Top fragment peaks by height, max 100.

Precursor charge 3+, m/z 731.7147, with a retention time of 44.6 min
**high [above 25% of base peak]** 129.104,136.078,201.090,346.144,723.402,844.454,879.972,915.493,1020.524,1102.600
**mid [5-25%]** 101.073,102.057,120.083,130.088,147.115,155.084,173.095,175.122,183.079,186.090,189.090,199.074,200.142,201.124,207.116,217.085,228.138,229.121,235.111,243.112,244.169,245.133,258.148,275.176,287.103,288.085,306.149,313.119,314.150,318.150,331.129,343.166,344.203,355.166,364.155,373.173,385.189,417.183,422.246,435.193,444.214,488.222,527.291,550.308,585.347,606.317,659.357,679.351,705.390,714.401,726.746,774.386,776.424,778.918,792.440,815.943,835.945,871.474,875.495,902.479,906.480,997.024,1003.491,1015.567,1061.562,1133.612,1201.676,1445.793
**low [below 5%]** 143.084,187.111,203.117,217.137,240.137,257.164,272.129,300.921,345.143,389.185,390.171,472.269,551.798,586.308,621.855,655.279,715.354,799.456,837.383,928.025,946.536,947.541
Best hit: EAYAAGGQPFVSLKDNQIER
Confidence in the match: very strong, 99%
Mods: none | Theoretical neutral mass: 2192.0862 Da | Precursor error: +16.4 ppm | Share of listed intensity explained: 61% | Cleavages seen: 13 of 19 | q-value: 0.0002 | Protein match: Aminopeptidase (BTBSAS_200005, A0A1D2L015) | Order not shown by the fragments: E1-A2, G7-Q8, P9-F10, N16-E19
Annotated peaks: y_1 at 175.122, y_5 at 659.357, y_6 at 774.386, y_7 at 902.479, y_8 at 1015.567, y_9 at 1102.600, y_9++ at 551.798, y_10 at 1201.676, y_12 at 1445.793, y_12++ at 723.402, y_14++ at 815.943, y_15++ at 844.454, y_16++ at 879.972, y_17++ at 915.493, y_18++ at 997.024, b_2 at 201.090, b_3 at 364.155, b_4 at 435.193, y_12-H2O++ at 714.401, y_13-NH3++ at 778.918, y_15-NH3++ at 835.945, y_17-H2O++ at 906.480, b_2-H2O at 183.079, b_3-H2O at 346.144, b_4-H2O at 417.183, b_5-H2O at 488.222, a_1 at 102.057, a_2 at 173.095, int(AA) at 143.084, int(GQ) at 186.090, int(VS) at 187.111, int(AY-CO) at 207.116, int(PF-CO) at 217.137, int(AY) at 235.111, int(NQ) at 243.112, int(PF) at 245.133, int(AYA) at 306.149, int(AGGQ) at 314.150, int(PFV) at 344.203, imm(Q) at 101.073, imm(F) at 120.083, imm(Y) at 136.078

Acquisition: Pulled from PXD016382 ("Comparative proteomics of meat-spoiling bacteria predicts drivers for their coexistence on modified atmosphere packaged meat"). Experimental condition: material: bacterial cells; medium: meat simulation medium; time: exponential growth phase. The digest was prepared with trypsin. Tandem mass spectra were obtained on Q Exactive HF-X by means of HCD fragmentation.